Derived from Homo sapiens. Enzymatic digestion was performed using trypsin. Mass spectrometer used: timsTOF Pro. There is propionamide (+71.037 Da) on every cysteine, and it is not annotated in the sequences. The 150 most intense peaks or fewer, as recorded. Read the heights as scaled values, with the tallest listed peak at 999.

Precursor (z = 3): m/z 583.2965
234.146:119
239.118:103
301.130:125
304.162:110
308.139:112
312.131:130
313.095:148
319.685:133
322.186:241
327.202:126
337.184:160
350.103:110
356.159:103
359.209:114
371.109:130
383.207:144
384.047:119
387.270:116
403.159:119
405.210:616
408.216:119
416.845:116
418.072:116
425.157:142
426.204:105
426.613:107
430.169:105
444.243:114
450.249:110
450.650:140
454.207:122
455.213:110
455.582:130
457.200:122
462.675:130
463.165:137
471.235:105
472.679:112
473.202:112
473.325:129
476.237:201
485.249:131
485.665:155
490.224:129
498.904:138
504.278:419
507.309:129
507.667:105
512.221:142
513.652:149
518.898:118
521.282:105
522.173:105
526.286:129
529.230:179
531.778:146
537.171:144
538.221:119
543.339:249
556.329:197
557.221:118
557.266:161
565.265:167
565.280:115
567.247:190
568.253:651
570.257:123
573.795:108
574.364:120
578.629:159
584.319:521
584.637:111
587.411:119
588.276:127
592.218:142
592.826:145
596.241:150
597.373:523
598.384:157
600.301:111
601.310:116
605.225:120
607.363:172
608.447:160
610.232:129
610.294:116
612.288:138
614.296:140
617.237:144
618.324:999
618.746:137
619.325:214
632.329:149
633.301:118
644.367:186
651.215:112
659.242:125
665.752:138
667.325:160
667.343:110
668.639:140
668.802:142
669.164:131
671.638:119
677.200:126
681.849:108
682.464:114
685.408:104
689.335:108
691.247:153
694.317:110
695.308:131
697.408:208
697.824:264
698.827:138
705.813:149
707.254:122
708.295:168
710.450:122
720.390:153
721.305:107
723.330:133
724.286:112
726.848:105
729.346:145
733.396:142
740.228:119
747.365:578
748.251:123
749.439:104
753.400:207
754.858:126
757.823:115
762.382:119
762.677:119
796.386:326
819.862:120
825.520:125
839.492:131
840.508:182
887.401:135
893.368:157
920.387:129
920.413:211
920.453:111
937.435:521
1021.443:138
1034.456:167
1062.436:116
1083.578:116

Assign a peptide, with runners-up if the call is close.
AIWNVINW[Trp->Kynurenin]ENVTER
Estimated confidence: 90%

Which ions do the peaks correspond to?
304.162: y2, 405.210: y3, 504.278: y4, 618.324: y5, 747.365: y6, 937.435: y7, 632.329: y10^2, 689.335: y11^2, 485.249: b4, 697.408: b6, 600.301: y5-H2O, 729.346: y6-H2O, 920.413: y7-NH3, 1034.456: y8-NH3, 327.202: int(NVI), 619.325: y5 13C

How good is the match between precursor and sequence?
The calculated m/z equals 583.2969; accordingly, the error equals -0.7 ppm.

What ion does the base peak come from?
The signal at m/z 618.324 corresponds to y5, namely the last 5 residues (NVTER), charge 1+.

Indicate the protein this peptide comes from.
Superoxide dismutase [Mn], mitochondrial (SOD2, P04179), residues 203 to 216.